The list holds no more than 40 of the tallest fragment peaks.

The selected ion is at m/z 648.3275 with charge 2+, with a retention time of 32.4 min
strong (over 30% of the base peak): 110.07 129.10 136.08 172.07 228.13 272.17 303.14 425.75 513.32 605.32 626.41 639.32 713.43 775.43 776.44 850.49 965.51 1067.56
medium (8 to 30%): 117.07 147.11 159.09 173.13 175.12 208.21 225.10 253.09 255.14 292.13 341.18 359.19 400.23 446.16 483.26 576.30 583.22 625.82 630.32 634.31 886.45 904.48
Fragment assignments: 110.07 immonium H | 117.07 a1 | 159.09 immonium W | 175.12 y1 | 225.10 internal-HS | 253.09 internal-DH | 255.14 y2-NH3 | 272.17 y2 | 303.14 a2 | 400.23 y3 | 425.75 y7++ | 446.16 b3 | 483.26 y8++ | 513.32 y4 | 576.30 y9++ | 583.22 b4 | 639.32 prec-H2O++ | 713.43 y6 | 850.49 y7 | 965.51 y8
Peptide matches: {"[+57.0215]-SWDHSIIQPR": "70%", "[+57.0215]-SWDHSILQPR": "20%"}
These differ only by I and L, which have the same mass.

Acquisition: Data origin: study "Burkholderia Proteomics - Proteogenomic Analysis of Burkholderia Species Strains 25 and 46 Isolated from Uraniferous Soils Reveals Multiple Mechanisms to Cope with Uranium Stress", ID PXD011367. Source species: Burkholderia sp. H5.7(2011). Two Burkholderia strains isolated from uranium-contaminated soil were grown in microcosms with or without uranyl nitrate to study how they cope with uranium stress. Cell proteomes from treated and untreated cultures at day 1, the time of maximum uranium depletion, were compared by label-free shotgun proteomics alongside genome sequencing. The sample: strain: SRS-46; genome: SAMN08567954; material: cells; treatment: uranyl nitrate; dose: 1000 µM uranium; time: 1 day; medium: 4 M medium with 0.04% yeast extract. The digesting enzyme was trypsin. The instrument was Q Exactive.